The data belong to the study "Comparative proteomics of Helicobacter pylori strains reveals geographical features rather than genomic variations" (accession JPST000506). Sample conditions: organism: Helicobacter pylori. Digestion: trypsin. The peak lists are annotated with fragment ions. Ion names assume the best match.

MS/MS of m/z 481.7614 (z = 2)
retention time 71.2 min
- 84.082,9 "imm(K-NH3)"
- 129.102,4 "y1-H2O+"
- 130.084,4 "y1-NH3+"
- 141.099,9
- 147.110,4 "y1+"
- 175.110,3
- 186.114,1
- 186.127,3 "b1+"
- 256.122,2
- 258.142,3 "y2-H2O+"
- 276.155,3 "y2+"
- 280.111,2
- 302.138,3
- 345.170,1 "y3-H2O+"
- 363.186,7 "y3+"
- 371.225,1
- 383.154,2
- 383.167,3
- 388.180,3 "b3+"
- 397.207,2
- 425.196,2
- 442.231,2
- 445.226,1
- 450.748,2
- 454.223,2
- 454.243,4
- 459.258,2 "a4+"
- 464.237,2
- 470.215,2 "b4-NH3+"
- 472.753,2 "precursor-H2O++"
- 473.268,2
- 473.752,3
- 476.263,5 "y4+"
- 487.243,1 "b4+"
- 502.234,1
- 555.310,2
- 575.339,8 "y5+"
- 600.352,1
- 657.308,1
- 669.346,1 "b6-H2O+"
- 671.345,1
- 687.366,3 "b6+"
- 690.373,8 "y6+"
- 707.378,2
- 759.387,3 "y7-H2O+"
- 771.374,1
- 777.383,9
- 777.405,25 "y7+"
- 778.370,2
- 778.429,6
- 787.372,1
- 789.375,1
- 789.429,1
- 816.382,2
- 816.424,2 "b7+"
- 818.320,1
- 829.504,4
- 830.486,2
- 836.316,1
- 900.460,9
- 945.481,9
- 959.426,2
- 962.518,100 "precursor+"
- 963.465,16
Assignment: [+57.0215]-KSDVLSEK
Conf.: 0.60
Alternative assignments: K[+57.0215]SDVLSEK (0.30)
The doubt is over which residue is modified.